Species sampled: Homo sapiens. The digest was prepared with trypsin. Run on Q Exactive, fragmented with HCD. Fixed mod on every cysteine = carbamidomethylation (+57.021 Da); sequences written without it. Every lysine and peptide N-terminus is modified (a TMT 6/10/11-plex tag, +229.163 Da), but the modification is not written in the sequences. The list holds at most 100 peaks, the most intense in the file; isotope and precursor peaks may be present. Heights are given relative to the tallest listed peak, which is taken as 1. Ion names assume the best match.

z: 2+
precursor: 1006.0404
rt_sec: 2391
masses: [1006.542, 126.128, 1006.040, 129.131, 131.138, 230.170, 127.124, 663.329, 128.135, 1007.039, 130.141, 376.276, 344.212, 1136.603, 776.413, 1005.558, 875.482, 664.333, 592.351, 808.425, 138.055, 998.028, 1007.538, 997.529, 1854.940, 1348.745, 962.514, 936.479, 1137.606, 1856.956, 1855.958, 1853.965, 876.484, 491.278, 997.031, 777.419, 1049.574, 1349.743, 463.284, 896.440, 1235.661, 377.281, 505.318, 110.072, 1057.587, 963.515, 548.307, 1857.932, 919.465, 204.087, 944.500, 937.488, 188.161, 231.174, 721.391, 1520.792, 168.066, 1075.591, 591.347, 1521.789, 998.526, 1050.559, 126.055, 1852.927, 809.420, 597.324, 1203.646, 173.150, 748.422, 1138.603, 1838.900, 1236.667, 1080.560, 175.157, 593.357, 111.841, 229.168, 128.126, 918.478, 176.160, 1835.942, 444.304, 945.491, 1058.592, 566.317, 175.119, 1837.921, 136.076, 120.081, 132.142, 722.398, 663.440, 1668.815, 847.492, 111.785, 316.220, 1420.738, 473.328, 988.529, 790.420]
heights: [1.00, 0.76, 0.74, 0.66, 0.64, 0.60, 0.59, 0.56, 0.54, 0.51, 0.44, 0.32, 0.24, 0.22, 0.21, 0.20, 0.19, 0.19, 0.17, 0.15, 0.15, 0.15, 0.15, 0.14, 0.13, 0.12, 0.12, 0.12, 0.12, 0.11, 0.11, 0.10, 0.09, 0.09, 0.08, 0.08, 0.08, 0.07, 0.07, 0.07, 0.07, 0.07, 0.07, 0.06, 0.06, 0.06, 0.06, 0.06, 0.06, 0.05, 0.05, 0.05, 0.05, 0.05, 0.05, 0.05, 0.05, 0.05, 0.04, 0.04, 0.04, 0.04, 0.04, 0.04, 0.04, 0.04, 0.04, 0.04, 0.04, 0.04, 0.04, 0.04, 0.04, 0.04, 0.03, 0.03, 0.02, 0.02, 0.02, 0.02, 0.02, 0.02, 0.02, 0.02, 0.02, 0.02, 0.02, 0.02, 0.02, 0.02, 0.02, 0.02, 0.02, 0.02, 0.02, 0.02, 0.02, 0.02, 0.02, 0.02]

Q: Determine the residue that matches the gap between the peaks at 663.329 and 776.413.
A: A residue mass of 113.084, that of leucine or isoleucine (L/I), matches the observed gap of 113.084.

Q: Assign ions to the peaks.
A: 376.276 [y(1) +K], 505.318 [y(2) +E], 592.351 [y(3) +S], 721.391 [y(4) +E], 808.425 [y(5) +S], 936.479 [y(6) +Q], 1049.574 [y(7) +I], 1136.603 [y(8) +S], 1235.661 [y(9) +V], 1348.745 [y(10) +L], 1520.792 [y(12) +GD], 344.212 [b(1) +N], 491.278 [b(2) +F], 548.307 [b(3) +G], 663.329 [b(4) +D], 776.413 [b(5) +L], 875.482 [b(6) +V], 962.514 [b(7) +S], 1075.591 [b(8) +I], 1203.646 [b(9) +Q], 790.420 [y(5)-H2O], 918.478 [y(6)-H2O], 919.465 [y(6)-NH3], 944.500 [b(7)-H2O], 945.491 [b(7)-NH3], 1057.587 [b(8)-H2O], 316.220 [a(1)], 463.284 [a(2)], 748.422 [a(5)], 847.492 [a(6)], 997.031 [prec-H2O^2], 997.529 [prec-NH3^2], 1006.040 [prec^2], 120.081 [Imm-F], 230.170 [tag ion], 126.128 [reporter], 127.124 [reporter], 128.126 [reporter], 128.135 [reporter], 129.131 [reporter], 130.141 [reporter], 131.138 [reporter], 132.142 [reporter+i], 231.174 [tag ion+i], 377.281 [y(1)+i], 593.357 [y(3)+i], 664.333 [b(4)+i], 722.398 [y(4)+i], 777.419 [b(5)+i], 876.484 [b(6)+i], 937.488 [y(6)+i], 963.515 [b(7)+i], 998.028 [prec-NH3^2+i], 998.526 [prec-NH3^2+2i], 1006.542 [prec^2+i], 1007.039 [prec^2+2i], 1007.538 [prec^2+3i], 1058.592 [b(8)-H2O+i], 1137.606 [y(8)+i], 1138.603 [y(8)+2i], 1236.667 [y(9)+i], 1349.743 [y(10)+i], 1521.789 [y(12)+i]

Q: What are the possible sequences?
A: NFGDLVSIQSESEK [99%]